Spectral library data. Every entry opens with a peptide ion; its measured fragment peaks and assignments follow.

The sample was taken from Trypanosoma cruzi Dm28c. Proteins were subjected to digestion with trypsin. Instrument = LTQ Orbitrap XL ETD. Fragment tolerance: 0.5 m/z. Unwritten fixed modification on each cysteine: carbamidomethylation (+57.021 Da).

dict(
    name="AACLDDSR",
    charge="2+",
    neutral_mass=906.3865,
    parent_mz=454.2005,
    MZ=[175.17, 246.10, 258.21, 262.11, 272.26, 274.12, 275.06, 303.15, 304.24, 307.15, 312.18, 320.12, 321.24, 322.24, 325.19, 326.20, 329.19, 330.24, 336.28, 339.27, 340.27, 342.29, 346.27, 349.27, 360.25, 361.30, 363.33, 364.28, 365.35, 366.25, 367.32, 368.26, 372.33, 373.29, 374.29, 375.29, 377.29, 378.33, 379.28, 380.29, 381.31, 382.21, 383.27, 384.32, 388.37, 389.33, 390.25, 391.26, 392.30, 393.38, 394.20, 395.32, 396.41, 397.35, 398.28, 399.45, 400.45, 401.45, 402.38, 403.38, 406.06, 407.20, 408.31, 409.25, 410.31, 411.33, 412.46, 413.55, 414.36, 415.41, 416.34, 417.46, 418.38, 419.26, 420.28, 421.61, 422.48, 423.42, 424.32, 425.29, 426.35, 427.49, 428.18, 428.92, 430.44, 431.32, 492.17, 493.24, 504.23, 531.20, 566.30, 569.29, 573.33, 579.34, 605.33, 606.34, 636.32, 646.27, 665.34, 765.33],
    I=[64, 66, 64, 208, 51, 62, 57, 247, 52, 54, 57, 63, 53, 118, 80, 50, 72, 63, 55, 61, 55, 58, 51, 53, 82, 77, 57, 51, 55, 54, 84, 86, 65, 74, 116, 61, 132, 89, 72, 94, 55, 57, 999, 55, 84, 88, 108, 126, 91, 92, 92, 117, 107, 82, 50, 61, 84, 70, 74, 61, 65, 193, 340, 381, 199, 109, 69, 140, 84, 81, 167, 124, 341, 212, 200, 252, 225, 149, 211, 237, 330, 175, 60, 108, 105, 58, 411, 88, 68, 57, 79, 81, 71, 75, 459, 93, 64, 77, 61, 232],
    annotation=["y1", "", "", "y2", "", "", "", "b3", "", "", "", "", "", "", "", "", "", "", "", "", "", "", "", "", "", "", "", "", "", "", "", "", "", "", "", "", "y3", "", "", "", "", "", "y6++", "", "", "", "", "", "", "", "", "", "", "", "", "", "", "", "", "", "", "", "", "", "", "", "", "", "", "", "b4", "", "", "", "", "", "", "", "", "", "", "", "", "", "", "", "y4", "y4 isotope", "", "b5", "", "", "", "", "y5", "y5 isotope", "", "b6", "", "y6"]
)
Certainty: very high

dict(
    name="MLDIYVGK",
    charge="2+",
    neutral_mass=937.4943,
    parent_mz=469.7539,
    MZ=[172.06, 173.19, 185.16, 204.14, 217.08, 218.06, 235.12, 245.08, 246.10, 249.17, 266.25, 292.27, 303.22, 307.26, 308.22, 334.28, 341.23, 342.29, 351.50, 352.39, 355.21, 360.21, 361.21, 366.20, 369.30, 372.36, 376.28, 379.31, 380.33, 382.24, 383.23, 385.60, 397.26, 398.39, 404.42, 405.20, 407.31, 408.17, 409.27, 411.30, 412.55, 419.82, 421.55, 423.36, 424.29, 425.35, 426.42, 431.07, 433.20, 434.25, 435.32, 436.32, 437.57, 438.55, 439.31, 440.42, 441.27, 442.39, 443.61, 444.62, 445.91, 486.38, 487.76, 493.49, 508.16, 528.10, 531.06, 531.94, 533.21, 534.28, 549.34, 564.19, 566.28, 569.08, 579.33, 580.43, 582.14, 582.86, 590.39, 591.47, 596.69, 597.48, 602.59, 603.57, 604.41, 622.18, 636.47, 646.73, 694.38, 695.35, 696.07, 704.45, 735.45, 736.36, 751.48, 752.42, 753.46, 807.43, 808.41, 817.44],
    I=[83, 15, 15, 31, 315, 29, 12, 181, 17, 12, 15, 15, 17, 13, 14, 17, 10, 11, 18, 12, 12, 114, 25, 12, 12, 13, 31, 13, 13, 12, 11, 15, 17, 78, 14, 13, 15, 10, 23, 10, 12, 12, 13, 34, 48, 52, 24, 15, 27, 38, 20, 21, 27, 12, 18, 18, 50, 53, 23, 16, 66, 11, 11, 34, 11, 12, 114, 30, 13, 19, 11, 288, 11, 13, 113, 31, 12, 13, 15, 12, 68, 87, 60, 11, 16, 11, 18, 14, 999, 324, 12, 11, 26, 12, 25, 23, 12, 190, 103, 11],
    annotation=["", "", "", "y2", "a2", "", "", "b2", "", "", "", "", "", "", "", "", "", "", "", "", "", "b3", "b3 isotope", "", "", "", "", "", "", "", "", "", "", "", "", "", "", "", "", "", "", "", "", "", "", "", "", "", "", "", "", "", "", "", "", "", "", "", "", "", "", "", "", "", "", "", "", "", "", "", "", "", "", "", "y5", "y5 isotope", "", "", "", "", "", "", "", "", "", "", "", "", "y6", "y6 isotope", "", "", "b6", "b6 isotope", "", "", "", "y7", "y7 isotope", ""]
)
Certainty: high

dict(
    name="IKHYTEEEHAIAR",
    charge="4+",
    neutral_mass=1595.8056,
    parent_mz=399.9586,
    MZ=[129.02, 136.12, 175.09, 192.13, 197.16, 231.18, 246.13, 249.12, 255.13, 257.36, 270.08, 276.27, 284.22, 288.23, 305.25, 308.30, 309.26, 310.31, 312.05, 313.30, 314.25, 319.33, 320.24, 321.30, 322.29, 326.29, 327.33, 328.23, 332.59, 335.40, 336.32, 337.22, 338.27, 339.50, 340.33, 342.38, 346.54, 348.86, 349.98, 352.24, 353.20, 354.20, 355.28, 356.39, 357.38, 358.38, 359.33, 360.38, 361.35, 362.48, 363.34, 364.25, 365.20, 366.28, 368.08, 369.11, 370.30, 371.28, 372.33, 373.56, 374.71, 377.01, 404.40, 413.70, 430.35, 431.22, 442.31, 446.79, 451.12, 452.67, 453.38, 468.92, 477.68, 478.44, 479.73, 483.64, 489.46, 490.28, 495.52, 496.35, 497.44, 499.65, 507.04, 513.66, 516.14, 519.12, 528.34, 533.44, 543.50, 567.32, 570.15, 575.17, 576.01, 584.41, 601.50, 609.97, 611.01, 669.61, 678.24, 679.00],
    I=[160, 114, 238, 111, 195, 214, 350, 112, 163, 140, 158, 115, 225, 131, 142, 182, 129, 114, 174, 246, 137, 130, 138, 136, 207, 168, 117, 129, 109, 145, 153, 143, 141, 283, 204, 161, 122, 267, 113, 124, 297, 509, 466, 191, 122, 106, 721, 176, 468, 229, 301, 374, 263, 138, 234, 393, 321, 384, 298, 208, 361, 114, 108, 109, 792, 192, 132, 482, 249, 798, 239, 563, 198, 191, 140, 242, 417, 112, 999, 210, 148, 136, 226, 114, 123, 164, 458, 145, 123, 132, 168, 112, 170, 474, 163, 366, 148, 109, 177, 135],
    annotation=["", "Imm-Y", "y1", "", "", "", "y2", "", "", "", "", "", "", "", "", "", "", "", "", "", "", "", "", "", "", "", "", "", "", "", "", "", "", "", "", "", "", "y6++", "", "", "", "", "", "", "", "", "y3", "y3 isotope", "", "", "", "", "", "", "", "", "", "", "", "", "", "", "", "", "y4", "y4 isotope", "", "", "", "y11+++", "", "", "", "", "", "", "", "", "y12+++", "", "", "", "", "", "", "", "y9++", "", "", "y5", "", "", "", "b9++", "", "y10++", "", "", "", ""]
)
Certainty: very high

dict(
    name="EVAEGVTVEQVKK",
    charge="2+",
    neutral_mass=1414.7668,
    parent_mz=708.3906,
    MZ=[258.09, 369.12, 411.19, 458.34, 468.15, 483.30, 485.30, 486.21, 494.52, 502.43, 511.31, 516.20, 532.30, 533.25, 535.48, 539.29, 549.55, 553.32, 558.46, 567.21, 576.50, 578.40, 580.22, 590.34, 592.28, 594.32, 595.13, 602.55, 604.18, 605.36, 608.39, 610.47, 614.23, 615.05, 617.18, 618.42, 621.99, 626.43, 630.35, 631.42, 636.33, 639.40, 640.37, 642.49, 643.37, 644.34, 645.28, 646.27, 648.38, 649.31, 650.28, 651.25, 652.35, 653.32, 654.56, 655.48, 657.24, 658.27, 660.08, 661.35, 662.22, 663.32, 664.35, 665.51, 666.46, 667.57, 668.35, 669.52, 670.48, 672.27, 673.29, 674.30, 675.29, 676.41, 677.36, 678.39, 679.15, 680.47, 681.43, 683.71, 684.57, 730.36, 731.47, 747.35, 748.38, 789.32, 790.30, 796.59, 831.44, 832.40, 918.40, 930.63, 933.44, 934.43, 987.52, 988.54, 1096.46, 1116.57, 1117.56, 1187.67],
    I=[117, 104, 83, 92, 144, 105, 107, 111, 135, 107, 91, 86, 96, 99, 105, 83, 114, 86, 92, 117, 145, 105, 115, 126, 109, 386, 167, 85, 94, 100, 217, 89, 86, 151, 88, 132, 93, 101, 82, 377, 97, 140, 136, 98, 352, 317, 158, 118, 149, 109, 134, 148, 93, 98, 88, 146, 571, 131, 170, 106, 381, 277, 240, 140, 131, 141, 336, 123, 108, 257, 722, 999, 147, 463, 269, 116, 263, 119, 240, 96, 92, 205, 91, 233, 120, 300, 97, 107, 934, 343, 153, 158, 211, 125, 544, 190, 108, 114, 92, 138],
    annotation=["", "", "b4-H2O", "", "b5-H2O", "", "", "b5", "", "y4", "", "", "", "", "", "", "", "", "", "b6-H2O", "", "", "", "", "", "y11++", "", "", "", "", "", "", "", "", "", "", "", "", "", "y5", "", "", "", "", "", "", "", "", "", "", "", "", "", "", "", "", "", "", "", "", "", "", "", "", "", "", "b7-H2O", "b7-H2O isotope", "", "", "", "", "", "", "", "", "", "", "", "", "", "y6", "y6 isotope", "", "", "", "", "", "y7", "y7 isotope", "", "y8", "", "", "y9", "y9 isotope", "", "y10", "y10 isotope", "y11"]
)
Certainty: very high